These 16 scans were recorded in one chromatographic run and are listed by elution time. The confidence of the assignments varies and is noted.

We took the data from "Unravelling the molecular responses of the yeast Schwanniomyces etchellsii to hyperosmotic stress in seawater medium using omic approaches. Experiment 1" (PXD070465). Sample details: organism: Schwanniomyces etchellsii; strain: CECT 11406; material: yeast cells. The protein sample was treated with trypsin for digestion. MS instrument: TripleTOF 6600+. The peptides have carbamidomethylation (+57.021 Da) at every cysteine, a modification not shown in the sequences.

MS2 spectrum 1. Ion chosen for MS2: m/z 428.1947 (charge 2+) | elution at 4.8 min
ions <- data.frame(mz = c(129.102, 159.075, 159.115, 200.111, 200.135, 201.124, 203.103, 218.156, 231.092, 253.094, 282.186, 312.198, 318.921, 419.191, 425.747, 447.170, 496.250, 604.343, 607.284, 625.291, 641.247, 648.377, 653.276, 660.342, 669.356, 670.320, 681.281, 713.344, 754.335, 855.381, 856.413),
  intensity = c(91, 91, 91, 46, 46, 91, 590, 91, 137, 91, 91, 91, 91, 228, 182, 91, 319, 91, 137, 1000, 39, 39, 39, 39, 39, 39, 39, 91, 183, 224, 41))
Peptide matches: {"TEESAYR": 0.95}
Intensity explained: 65%
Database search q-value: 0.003
Order taken from the database: A5-Y6
Peaks accounted for: 159.08: internal SA | 203.10: a(2) | 419.19: precursor-H2O²⁺ | 447.17: b(4) | 496.25: y(4) | 607.28: y(5)-H2O | 625.29: y(5) | 653.28: a(6) | 681.28: b(6) | 754.34: y(6) | 855.38: precursor

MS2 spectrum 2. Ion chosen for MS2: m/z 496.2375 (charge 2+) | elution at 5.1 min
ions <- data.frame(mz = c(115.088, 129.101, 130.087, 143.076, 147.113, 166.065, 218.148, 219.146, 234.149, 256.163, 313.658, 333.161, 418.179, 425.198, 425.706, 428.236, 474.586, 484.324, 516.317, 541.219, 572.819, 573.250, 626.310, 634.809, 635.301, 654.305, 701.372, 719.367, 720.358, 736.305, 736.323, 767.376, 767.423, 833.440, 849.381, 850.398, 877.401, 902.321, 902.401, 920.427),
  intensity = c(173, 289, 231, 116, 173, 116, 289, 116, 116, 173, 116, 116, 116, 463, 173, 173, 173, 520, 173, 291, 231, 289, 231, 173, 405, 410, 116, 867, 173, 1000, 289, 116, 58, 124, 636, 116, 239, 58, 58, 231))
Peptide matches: {"AAIYHECK": 0.90}
Intensity explained: 38%
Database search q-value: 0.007
Order taken from the database: H5-C7
Peaks accounted for: 115.09: a(2) | 129.10: y(1)-H2O | 130.09: y(1)-NH3 | 147.11: y(1) | 256.16: b(3) | 418.18: y(3)-H2O | 425.20: y(6)²⁺ | 573.25: y(4) | 736.31: y(5) | 849.38: y(6) | 920.43: y(7)

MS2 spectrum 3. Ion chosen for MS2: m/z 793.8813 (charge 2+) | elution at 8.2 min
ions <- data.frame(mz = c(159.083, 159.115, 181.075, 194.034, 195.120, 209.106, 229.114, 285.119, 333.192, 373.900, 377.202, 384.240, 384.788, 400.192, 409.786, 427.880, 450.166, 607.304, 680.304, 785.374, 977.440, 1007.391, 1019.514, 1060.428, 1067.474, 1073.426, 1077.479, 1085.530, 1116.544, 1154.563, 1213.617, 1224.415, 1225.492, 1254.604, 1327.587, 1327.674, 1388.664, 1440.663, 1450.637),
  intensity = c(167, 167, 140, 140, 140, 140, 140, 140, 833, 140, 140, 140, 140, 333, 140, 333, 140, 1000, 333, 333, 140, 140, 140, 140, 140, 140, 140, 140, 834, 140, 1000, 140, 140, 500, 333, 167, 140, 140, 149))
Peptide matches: no reliable match

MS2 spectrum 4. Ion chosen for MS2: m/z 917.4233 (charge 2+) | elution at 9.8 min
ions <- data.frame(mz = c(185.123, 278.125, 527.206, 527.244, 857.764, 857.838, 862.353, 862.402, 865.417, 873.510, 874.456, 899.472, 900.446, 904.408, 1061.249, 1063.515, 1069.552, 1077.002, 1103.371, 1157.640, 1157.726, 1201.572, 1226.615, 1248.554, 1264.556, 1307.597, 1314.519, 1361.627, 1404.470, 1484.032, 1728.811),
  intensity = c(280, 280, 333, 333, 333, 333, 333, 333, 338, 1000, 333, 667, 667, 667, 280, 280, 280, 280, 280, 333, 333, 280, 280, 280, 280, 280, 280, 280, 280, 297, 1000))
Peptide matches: not identified

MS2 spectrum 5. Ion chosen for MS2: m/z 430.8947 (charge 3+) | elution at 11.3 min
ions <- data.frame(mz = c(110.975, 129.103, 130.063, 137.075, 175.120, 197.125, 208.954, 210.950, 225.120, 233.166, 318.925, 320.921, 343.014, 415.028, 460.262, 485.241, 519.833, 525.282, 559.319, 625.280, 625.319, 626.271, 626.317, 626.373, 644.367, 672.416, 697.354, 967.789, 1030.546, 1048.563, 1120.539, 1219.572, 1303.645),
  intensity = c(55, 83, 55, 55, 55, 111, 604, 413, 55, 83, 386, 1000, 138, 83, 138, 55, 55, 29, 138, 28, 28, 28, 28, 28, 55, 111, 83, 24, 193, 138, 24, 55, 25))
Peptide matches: unknown

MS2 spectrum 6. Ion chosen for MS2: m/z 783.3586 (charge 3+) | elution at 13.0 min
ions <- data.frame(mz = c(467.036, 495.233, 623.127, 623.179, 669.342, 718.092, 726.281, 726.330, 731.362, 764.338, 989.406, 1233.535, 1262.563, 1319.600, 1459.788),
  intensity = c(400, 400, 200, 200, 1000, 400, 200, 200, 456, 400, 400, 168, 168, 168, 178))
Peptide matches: no peptide assigned

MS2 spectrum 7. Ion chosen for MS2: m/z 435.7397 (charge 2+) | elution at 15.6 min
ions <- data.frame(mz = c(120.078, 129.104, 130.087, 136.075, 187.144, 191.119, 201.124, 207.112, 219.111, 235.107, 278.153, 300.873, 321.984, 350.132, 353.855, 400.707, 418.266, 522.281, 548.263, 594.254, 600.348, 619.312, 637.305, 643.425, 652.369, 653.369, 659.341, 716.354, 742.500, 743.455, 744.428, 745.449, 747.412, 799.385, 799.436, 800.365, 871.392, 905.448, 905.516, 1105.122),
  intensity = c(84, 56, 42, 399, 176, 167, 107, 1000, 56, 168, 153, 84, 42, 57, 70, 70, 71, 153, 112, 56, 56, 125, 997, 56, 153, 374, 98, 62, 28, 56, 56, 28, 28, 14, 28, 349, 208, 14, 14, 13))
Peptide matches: {"AFAYSIAK": 0.65}
Peaks accounted for: 120.08: imm. F | 130.09: y(1)-NH3 | 136.08: imm. Y | 191.12: a(2) | 201.12: y(2)-NH3 | 219.11: b(2) | 418.27: y(4) | 652.37: y(6) | 799.44: y(7)

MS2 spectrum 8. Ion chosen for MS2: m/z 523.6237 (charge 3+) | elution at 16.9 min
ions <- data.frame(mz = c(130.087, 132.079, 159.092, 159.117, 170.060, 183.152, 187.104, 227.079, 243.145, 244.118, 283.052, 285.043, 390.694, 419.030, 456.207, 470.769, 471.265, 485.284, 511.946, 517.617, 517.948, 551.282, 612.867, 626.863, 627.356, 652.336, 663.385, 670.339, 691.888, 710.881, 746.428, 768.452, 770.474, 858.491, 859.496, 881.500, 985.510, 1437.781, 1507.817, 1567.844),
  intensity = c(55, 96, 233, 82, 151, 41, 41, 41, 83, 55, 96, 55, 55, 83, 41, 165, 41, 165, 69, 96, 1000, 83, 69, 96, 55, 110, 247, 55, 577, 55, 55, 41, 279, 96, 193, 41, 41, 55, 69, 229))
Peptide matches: {"WGTGQVRPEQGLLK": 0.60}
Peaks accounted for: 130.09: y(1)-NH3 | 159.09: imm. W | 517.62: precursor-H2O³⁺ | 517.95: precursor-NH3³⁺ | 612.87: y(11)²⁺ | 663.39: y(12)²⁺ | 691.89: y(13)²⁺

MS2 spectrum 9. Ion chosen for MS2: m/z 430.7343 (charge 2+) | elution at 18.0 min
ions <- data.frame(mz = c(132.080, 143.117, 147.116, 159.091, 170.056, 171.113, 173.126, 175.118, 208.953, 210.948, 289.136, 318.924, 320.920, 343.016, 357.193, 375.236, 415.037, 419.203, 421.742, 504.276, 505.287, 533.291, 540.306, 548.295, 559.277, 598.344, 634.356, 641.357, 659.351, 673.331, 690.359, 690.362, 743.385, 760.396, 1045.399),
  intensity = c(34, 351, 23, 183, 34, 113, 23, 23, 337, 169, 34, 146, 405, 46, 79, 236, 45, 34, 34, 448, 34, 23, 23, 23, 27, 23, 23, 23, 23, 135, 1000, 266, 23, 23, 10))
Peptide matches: {"GIWETVR": 0.60}
Peaks accounted for: 143.12: a(2) | 159.09: imm. W | 171.11: b(2) | 175.12: y(1) | 357.19: b(3) | 375.24: y(3) | 504.28: y(4) | 673.33: y(5)-NH3 | 690.36: y(5)

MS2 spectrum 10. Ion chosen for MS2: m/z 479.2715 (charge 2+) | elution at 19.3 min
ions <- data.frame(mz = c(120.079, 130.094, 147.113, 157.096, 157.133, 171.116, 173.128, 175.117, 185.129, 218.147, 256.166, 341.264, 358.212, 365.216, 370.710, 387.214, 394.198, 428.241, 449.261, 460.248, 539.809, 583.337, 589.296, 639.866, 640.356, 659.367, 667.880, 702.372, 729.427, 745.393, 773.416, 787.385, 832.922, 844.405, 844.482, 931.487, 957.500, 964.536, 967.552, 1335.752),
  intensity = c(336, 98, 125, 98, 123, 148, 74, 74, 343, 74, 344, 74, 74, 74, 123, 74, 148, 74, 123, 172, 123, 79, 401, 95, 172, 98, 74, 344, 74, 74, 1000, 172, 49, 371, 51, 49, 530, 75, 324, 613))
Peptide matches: {"LAALEDLGR": 0.90}
Intensity explained: 38%
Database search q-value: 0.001
Order taken from the database: L1-A2, D6-G8
Peaks accounted for: 157.13: a(2) | 175.12: y(1) | 185.13: b(2) | 256.17: b(3) | 387.21: y(7)²⁺ | 460.25: y(4) | 589.30: y(5) | 702.37: y(6) | 773.42: y(7)

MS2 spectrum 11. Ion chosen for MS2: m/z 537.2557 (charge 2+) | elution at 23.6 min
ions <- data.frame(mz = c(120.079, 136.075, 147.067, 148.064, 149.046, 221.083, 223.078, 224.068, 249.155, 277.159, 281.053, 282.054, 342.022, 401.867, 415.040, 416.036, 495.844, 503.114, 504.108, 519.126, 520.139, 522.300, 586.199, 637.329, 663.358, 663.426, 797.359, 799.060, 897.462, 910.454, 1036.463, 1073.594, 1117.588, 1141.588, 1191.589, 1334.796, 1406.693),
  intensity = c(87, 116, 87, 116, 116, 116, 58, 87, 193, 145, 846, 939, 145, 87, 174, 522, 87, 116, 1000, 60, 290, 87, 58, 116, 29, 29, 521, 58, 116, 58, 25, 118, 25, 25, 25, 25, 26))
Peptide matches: {"YLCDFLSR": 0.75}
Peaks accounted for: 120.08: imm. F | 136.08: imm. Y | 249.16: a(2) | 277.16: b(2) | 522.30: y(4) | 637.33: y(5) | 797.36: y(6) | 910.45: y(7)

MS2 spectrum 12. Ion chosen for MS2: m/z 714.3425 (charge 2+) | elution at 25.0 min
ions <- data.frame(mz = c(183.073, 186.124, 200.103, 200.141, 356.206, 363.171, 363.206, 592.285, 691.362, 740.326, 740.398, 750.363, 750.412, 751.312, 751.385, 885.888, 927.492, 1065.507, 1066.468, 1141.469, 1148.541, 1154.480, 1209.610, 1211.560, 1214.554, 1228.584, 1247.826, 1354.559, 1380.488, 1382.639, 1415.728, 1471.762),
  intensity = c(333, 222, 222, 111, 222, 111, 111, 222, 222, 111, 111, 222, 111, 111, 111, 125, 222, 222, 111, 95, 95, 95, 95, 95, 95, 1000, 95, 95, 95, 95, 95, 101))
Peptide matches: {"AQYDSIFNNLDK": 0.35}
Peaks accounted for: 183.07: b(2)-NH3 | 200.10: b(2) | 363.17: b(3) | 1065.51: y(9) | 1148.54: b(10)-H2O | 1211.56: y(10)-NH3 | 1228.58: y(10)

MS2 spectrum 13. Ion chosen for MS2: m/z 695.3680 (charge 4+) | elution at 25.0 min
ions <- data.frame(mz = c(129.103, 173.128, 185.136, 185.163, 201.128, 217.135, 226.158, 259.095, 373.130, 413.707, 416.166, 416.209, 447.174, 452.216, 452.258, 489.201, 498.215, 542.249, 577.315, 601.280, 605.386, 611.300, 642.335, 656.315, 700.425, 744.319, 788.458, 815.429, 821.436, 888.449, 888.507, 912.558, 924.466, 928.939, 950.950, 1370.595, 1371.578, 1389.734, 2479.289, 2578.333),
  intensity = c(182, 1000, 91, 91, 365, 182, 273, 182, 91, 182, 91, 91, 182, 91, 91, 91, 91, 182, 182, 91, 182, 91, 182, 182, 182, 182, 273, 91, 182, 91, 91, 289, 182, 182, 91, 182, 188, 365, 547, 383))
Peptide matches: no confident match

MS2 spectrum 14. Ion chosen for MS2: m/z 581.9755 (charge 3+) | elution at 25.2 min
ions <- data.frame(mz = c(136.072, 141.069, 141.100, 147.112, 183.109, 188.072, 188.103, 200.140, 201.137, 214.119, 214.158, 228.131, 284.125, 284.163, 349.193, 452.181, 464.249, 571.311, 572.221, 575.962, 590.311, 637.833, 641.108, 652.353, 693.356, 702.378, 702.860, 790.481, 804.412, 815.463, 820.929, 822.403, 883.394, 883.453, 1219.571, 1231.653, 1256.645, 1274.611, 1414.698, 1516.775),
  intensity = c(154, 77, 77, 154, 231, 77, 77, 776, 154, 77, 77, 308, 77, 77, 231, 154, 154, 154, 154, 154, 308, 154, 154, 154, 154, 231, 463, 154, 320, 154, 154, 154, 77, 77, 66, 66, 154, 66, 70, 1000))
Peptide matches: {"NLLENDLKDVSEINK": 0.55}
Peaks accounted for: 147.11: y(1) | 200.14: a(2) | 228.13: b(2) | 575.96: precursor-H2O³⁺ | 590.31: y(5) | 637.83: y(11)²⁺ | 693.36: y(12)-H2O²⁺ | 804.41: y(7) | 1256.65: y(11)-H2O | 1516.78: y(13)

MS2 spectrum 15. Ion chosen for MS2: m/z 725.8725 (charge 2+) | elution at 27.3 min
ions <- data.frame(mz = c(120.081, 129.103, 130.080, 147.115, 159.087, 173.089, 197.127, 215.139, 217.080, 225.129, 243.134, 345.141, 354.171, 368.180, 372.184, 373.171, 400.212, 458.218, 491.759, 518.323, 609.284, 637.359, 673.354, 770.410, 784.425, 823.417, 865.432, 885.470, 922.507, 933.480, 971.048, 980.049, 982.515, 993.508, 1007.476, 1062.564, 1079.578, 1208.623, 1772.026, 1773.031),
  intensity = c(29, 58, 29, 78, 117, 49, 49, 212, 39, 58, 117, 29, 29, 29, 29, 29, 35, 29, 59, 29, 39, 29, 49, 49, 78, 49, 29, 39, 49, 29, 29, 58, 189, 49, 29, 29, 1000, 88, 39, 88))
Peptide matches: {"EIEPPTFDVIYK": 0.90}
Intensity explained: 67%
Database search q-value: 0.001
Order taken from the database: E1-I2, D8-Y11
Peaks accounted for: 120.08: imm. F | 129.10: y(1)-H2O | 147.12: y(1) | 215.14: a(2) | 243.13: b(2) | 354.17: b(3)-H2O | 372.18: b(3) | 491.76: y(8)²⁺ | 637.36: y(5) | 673.35: internal PTFDVI | 784.43: y(6) | 885.47: y(7) | 982.52: y(8) | 1062.56: y(9)-NH3 | 1079.58: y(9) | 1208.62: y(10)

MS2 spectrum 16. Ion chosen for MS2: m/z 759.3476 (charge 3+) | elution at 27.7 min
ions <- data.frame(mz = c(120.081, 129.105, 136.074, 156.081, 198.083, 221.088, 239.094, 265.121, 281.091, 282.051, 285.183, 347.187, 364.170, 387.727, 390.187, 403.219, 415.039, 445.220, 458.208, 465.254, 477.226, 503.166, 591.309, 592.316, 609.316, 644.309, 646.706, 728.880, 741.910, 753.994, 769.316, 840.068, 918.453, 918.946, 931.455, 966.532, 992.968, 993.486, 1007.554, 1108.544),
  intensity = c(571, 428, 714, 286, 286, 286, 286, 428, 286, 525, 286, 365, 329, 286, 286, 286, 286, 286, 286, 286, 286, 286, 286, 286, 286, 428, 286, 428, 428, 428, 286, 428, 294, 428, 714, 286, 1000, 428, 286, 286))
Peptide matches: unassigned